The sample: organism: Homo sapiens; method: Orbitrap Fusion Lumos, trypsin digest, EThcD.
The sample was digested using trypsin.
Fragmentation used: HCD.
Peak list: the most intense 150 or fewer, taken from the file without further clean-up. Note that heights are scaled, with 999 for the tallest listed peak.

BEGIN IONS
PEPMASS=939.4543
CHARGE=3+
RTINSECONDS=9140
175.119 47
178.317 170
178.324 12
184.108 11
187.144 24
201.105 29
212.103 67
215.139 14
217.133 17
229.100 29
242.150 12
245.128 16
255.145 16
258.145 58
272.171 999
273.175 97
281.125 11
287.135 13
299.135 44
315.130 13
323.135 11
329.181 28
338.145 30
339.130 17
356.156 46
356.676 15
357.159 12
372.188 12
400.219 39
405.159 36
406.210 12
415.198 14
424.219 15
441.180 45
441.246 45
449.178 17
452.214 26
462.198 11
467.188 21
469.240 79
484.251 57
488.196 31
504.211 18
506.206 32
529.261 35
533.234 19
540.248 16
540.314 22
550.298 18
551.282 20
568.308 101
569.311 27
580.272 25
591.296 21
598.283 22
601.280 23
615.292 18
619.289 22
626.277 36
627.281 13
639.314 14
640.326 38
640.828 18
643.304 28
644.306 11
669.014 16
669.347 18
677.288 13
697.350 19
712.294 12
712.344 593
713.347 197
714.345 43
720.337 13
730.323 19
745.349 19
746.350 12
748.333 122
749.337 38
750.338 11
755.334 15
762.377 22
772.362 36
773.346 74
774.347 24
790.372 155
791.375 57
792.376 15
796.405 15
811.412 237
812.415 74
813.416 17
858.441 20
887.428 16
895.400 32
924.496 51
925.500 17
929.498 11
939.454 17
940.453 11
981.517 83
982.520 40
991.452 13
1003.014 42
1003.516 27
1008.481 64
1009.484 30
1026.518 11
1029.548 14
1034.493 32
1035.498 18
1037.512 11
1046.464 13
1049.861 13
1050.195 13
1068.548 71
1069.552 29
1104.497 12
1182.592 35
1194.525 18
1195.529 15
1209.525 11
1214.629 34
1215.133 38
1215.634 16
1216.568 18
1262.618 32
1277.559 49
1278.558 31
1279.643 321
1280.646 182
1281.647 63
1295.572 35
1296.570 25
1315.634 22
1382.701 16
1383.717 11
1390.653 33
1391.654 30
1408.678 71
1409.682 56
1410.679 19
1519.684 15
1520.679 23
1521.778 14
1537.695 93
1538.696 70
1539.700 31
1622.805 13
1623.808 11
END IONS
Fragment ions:
m/z 272.17: y2
m/z 712.34: y6
m/z 1279.64: y12
m/z 811.41: y7
m/z 713.35: y6+i
m/z 1280.65: y12+i
m/z 790.37: b8
m/z 748.33: internal-PFC(cam)TIE
m/z 568.31: internal-PNSGIV
m/z 273.18: y2+i
m/z 1537.70: b14
m/z 981.52: y9
m/z 469.24: internal-PNSGI
m/z 812.42: y7+i
m/z 773.35: b8-NH3
m/z 1408.68: parent²⁺
m/z 1068.55: y10
m/z 1538.70: b14+i
m/z 212.10: internal-PN
m/z 1281.65: y12+2i
m/z 258.15: b3
m/z 791.38: b8+i
m/z 484.25: y4
m/z 924.50: y8
m/z 1277.56: b12-H2O
m/z 175.12: y1
m/z 356.16: internal-PNSG
m/z 441.18: internal-PMPD
m/z 299.14: internal-PNS
m/z 714.35: y6+2i
m/z 982.52: y9+i
m/z 400.22: b5
m/z 640.33: y12²⁺
m/z 749.34: internal-PFC(cam)TIE+i
m/z 626.28: b7-NH3
m/z 772.36: b8-H2O
m/z 405.16: internal-PFC(cam)
m/z 1295.57: b12
m/z 529.26: b6
m/z 1182.59: y11
m/z 1390.65: b13-H2O
m/z 506.21: internal-PFC(cam)T
m/z 1262.62: y12-NH3
m/z 1034.49: b10
m/z 1539.70: b14+2i
m/z 1278.56: b12-H2O+i
m/z 1391.65: b13-H2O+i
m/z 201.11: internal-PM-CO
m/z 1069.55: y10+i
m/z 229.10: internal-PM
m/z 329.18: b4
m/z 643.30: b7
m/z 569.31: internal-PNSGIV+i
m/z 1296.57: b12+i
m/z 774.35: b8-NH3+i
m/z 187.14: internal-TI-CO
m/z 1520.68: b14-NH3
m/z 762.38: a8
m/z 619.29: internal-PFC(cam)TI
m/z 1194.53: b11
m/z 640.83: y12²⁺+i
m/z 615.29: y5
m/z 1035.50: b10+i
m/z 504.21: internal-C(cam)TIE
m/z 939.45: parent³⁺
m/z 925.50: y8+i
m/z 217.13: internal-FP-CO
m/z 813.42: y7+2i
m/z 255.15: y2-NH3
m/z 245.13: internal-FP
m/z 887.43: b9
m/z 356.68: y6²⁺
m/z 1195.53: b11+i
m/z 1519.68: b14-H2O
m/z 792.38: b8+2i
m/z 215.14: internal-TI
m/z 1521.78: y14
m/z 627.28: b7-NH3+i
m/z 315.13: internal-AEN
m/z 357.16: internal-PNSG+i
m/z 242.15: internal-GIA
m/z 372.19: internal-NSGI
m/z 406.21: y7²⁺
m/z 184.11: internal-PN-CO
m/z 281.13: internal-PNS-H2O
m/z 750.34: internal-PFC(cam)TIE+2i
m/z 462.20: internal-AENF
m/z 644.31: b7+i
Candidate: SGIAAENFPFC(cam)TIEPNSGIVPMPDPR
P(correct): 0.99
Modifications: carbamidomethylation on C11
Monoisotopic mass: 2815.3309 Da
Matched intensity: 80%
Cleavages seen: 21 of 25
Residues whose order the peaks leave open: S1-I3, I13-E14, P23-D24